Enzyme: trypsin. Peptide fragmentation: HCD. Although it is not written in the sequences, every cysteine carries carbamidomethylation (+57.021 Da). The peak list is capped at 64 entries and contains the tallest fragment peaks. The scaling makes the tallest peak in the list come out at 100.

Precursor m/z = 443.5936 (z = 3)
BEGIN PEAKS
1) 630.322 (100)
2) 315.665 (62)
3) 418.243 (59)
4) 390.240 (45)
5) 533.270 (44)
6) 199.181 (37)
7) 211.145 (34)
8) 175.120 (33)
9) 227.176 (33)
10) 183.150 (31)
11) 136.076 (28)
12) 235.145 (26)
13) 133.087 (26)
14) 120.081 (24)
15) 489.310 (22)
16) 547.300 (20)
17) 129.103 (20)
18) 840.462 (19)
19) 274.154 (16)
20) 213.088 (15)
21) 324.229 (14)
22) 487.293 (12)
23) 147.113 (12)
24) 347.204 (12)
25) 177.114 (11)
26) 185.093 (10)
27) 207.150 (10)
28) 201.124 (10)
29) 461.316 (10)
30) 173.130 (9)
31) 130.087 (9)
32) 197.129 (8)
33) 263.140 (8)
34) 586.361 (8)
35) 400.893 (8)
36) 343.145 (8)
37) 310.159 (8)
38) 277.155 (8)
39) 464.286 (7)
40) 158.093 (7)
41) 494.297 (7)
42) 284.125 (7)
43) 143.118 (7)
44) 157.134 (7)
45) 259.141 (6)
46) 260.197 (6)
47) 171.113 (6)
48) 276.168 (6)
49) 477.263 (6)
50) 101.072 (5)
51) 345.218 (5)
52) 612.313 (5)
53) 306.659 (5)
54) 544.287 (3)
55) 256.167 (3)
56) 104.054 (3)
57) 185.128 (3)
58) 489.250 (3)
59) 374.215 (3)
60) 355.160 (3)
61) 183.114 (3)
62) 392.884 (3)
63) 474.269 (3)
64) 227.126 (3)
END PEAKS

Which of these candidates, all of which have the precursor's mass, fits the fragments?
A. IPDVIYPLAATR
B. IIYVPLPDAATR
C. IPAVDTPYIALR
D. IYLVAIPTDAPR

Result: B, IIYVPLPDAATR. For the b and y ions, the match counts are 5 for A, 12 for B, 2 for C and 5 for D.

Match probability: 99%
Peak labels: [(175.12, "y1+ +R"), (276.17, "y2+ +T"), (347.20, "y3+ +A"), (418.24, "y4+ +A"), (533.27, "y5+ +D"), (630.32, "y6+ +P"), (315.67, "y6++"), (840.46, "y8+ +PL"), (227.18, "b2+ +II"), (390.24, "b3+ +Y"), (489.31, "b4+ +V"), (586.36, "b5+ +P"), (158.09, "y1-NH3+"), (259.14, "y2-NH3+"), (612.31, "y6-H2O+"), (306.66, "y6-H2O++"), (199.18, "a2+"), (461.32, "a4+"), (183.15, "internal-PL-CO"), (185.09, "internal-PD-CO"), (197.13, "internal-VP"), (211.15, "internal-PL"), (213.09, "internal-PD"), (235.15, "internal-YV-CO"), (263.14, "internal-YV"), (277.16, "internal-IY"), (284.13, "internal-PDA"), (355.16, "internal-PDAA"), (136.08, "Y immonium")]